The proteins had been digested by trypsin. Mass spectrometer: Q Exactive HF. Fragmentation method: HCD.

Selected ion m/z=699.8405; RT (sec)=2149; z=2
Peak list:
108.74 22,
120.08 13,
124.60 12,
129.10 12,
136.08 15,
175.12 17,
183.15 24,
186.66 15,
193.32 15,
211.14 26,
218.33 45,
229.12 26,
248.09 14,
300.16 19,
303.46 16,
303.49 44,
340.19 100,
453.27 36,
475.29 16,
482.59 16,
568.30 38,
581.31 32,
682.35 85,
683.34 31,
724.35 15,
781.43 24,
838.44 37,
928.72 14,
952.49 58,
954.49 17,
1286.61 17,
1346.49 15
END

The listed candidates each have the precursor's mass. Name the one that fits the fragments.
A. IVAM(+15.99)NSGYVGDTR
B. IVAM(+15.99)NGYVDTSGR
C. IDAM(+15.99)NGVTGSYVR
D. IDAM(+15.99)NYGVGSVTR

The answer is IDAM(+15.99)NGVTGSYVR, option C. Count the b and y ions that match: 1 for A, 1 for B, 8 for C and 5 for D.

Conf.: 99%
Labelled peaks: 136.08 -> imm Y, 175.12 -> y1, 229.12 -> b2, 300.16 -> b3, 581.31 -> y5, 682.35 -> y6, 781.43 -> y7, 838.44 -> y8, 952.49 -> y9